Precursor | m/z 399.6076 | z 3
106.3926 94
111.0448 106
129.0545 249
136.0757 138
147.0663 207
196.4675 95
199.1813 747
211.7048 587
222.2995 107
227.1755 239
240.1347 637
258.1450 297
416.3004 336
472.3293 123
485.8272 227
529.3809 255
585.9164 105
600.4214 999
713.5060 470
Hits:
1. LLGSLLALIRK | 99%
Modified residues: none | Formula: C56H105N15O13 | Calculated mass: 1195.8016 Da | Bonds covered: 5 of 10 | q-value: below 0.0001 | Protein match: PhoH-like protein (phoH, P46343) | Species: Bacillus subtilis | Precursor neutral mass: 1195.801 Da | Order not shown by the fragments: G3-L5, I9-K11
Peaks accounted for: 416.30 -> y3; 529.38 -> y4; 600.42 -> y5; 713.51 -> y6; 485.83 -> y9²⁺; 227.18 -> b2; 199.18 -> a2; 240.13 -> int. LGS-H2O; 258.15 -> int. LGS

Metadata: This one is from Bacillus subtilis subsp. subtilis str. 168. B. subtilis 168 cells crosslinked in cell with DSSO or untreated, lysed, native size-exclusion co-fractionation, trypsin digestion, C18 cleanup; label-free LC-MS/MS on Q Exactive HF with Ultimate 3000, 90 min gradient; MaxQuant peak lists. Sample conditions: strain: 168. The proteins underwent trypsin digestion.